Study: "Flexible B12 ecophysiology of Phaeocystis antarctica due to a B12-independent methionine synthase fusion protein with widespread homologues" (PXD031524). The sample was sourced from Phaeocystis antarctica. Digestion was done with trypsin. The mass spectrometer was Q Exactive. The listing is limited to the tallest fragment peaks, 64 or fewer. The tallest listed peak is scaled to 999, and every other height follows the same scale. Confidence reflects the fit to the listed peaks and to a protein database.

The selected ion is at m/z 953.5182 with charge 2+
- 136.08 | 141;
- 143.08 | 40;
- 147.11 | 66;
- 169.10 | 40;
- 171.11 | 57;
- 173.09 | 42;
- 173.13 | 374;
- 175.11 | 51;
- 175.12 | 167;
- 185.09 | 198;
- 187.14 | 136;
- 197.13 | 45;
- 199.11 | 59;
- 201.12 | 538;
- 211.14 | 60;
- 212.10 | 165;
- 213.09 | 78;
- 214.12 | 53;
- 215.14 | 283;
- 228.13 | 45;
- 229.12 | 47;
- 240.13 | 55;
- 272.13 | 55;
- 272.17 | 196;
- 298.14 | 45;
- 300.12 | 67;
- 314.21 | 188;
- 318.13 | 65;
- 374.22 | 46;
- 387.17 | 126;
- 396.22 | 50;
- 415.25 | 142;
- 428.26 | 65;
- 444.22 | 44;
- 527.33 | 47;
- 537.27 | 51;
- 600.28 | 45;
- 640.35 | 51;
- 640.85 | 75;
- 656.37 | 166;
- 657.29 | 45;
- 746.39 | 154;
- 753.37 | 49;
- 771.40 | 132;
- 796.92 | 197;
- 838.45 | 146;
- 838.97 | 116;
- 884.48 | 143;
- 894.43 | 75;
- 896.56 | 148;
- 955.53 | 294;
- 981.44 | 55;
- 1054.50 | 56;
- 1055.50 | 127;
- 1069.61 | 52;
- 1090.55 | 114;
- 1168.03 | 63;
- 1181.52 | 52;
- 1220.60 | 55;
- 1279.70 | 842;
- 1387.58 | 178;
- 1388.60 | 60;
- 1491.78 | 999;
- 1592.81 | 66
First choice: TVITPDPNLAIDEVGVPR
Probability correct: 99%
Not ruled out: none
Modified residues: none | Formula: C84H140N22O28 | Calculated mass: 1905.0207 Da | Share of listed intensity explained: 71% | Organism: Phaeocystis antarctica | Measured neutral mass: 1905.022 Da | Order not fixed by the main ion series: T1-V2, P5-D6, P7-L9, G15-V16
Ions assigned: 171.11 (internal TP-CO), 173.13 (a2), 175.12 (y1), 185.09 (internal PD-CO), 187.14 (internal IT-CO), 197.13 (internal VP), 199.11 (internal TP), 201.12 (b2), 212.10 (internal PN), 213.09 (internal PD), 215.14 (internal IT), 228.13 (internal NL), 229.12 (internal ID), 272.17 (y2), 314.21 (b3), 396.22 (internal PNLA), 415.25 (b4), 428.26 (y4), 527.33 (y5), 537.27 (internal PDPNL), 640.35 (y12++), 640.85 (y12++ M+1), 656.37 (y6), 746.39 (y14++), 771.40 (y7), 796.92 (y15++), 884.48 (y8), 955.53 (y9), 1279.70 (y12), 1491.78 (y14), 1592.81 (y15)